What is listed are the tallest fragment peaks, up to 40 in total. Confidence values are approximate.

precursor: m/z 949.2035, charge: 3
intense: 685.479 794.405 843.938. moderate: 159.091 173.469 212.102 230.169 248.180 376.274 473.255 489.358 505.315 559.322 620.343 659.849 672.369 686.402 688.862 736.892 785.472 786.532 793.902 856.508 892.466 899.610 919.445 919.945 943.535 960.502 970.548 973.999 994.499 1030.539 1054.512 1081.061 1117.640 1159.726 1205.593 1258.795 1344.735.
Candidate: [+229.1629]-NEWTK[+229.1629]PEEDVPYLTPVLK[+229.1629]
Probability: 0.99
Mods: a TMT 6/10/11-plex tag on the N-terminus, a TMT 6/10/11-plex tag on K5 and a TMT 6/10/11-plex tag on K18; Chemical formula: C124[13C]12H212N25[15N]3O37; Precursor error: +0.2 ppm; Bonds covered: 12 of 17; From protein: Cytochrome b-c1 complex subunit 7 (CTHT_0063540, G0SEF3); Taxon: Chaetomium thermophilum; Measured neutral mass: 2844.589 Da; Order taken from the database: N1-E2, W3-K5, P6-E7, P15-V16
Peaks accounted for: b9²⁺ at 794.405; y4 at 685.479; b10²⁺ at 843.938; y8 at 1159.726; whole tag at 230.169; y5 at 786.532; y1 at 376.274; b12²⁺ at 973.999; b5²⁺ at 559.322; y2 at 489.358; immonium W at 159.091; b11²⁺ at 892.466; y6 at 899.610; b14²⁺ at 1081.061; b7²⁺ at 672.369; b13²⁺ at 1030.539; b2 at 473.255; b8²⁺ at 736.892; y9 at 1258.795; b5 at 1117.640

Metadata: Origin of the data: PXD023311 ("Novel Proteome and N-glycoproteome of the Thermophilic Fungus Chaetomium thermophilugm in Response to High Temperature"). Taxon: Thermochaetoides thermophila. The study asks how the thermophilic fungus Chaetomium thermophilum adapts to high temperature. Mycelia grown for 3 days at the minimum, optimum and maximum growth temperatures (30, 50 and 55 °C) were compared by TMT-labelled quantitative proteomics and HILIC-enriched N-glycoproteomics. The sample: strain: CGMCC 3.17990; material: mycelium; medium: CCM medium; time: 3 days growth; temperature: 30, 50 and 55 °C mixed in one TMT set; fraction: 10. Protease for the digest: trypsin. How were the spectra acquired? On Q Exactive Plus, using HCD.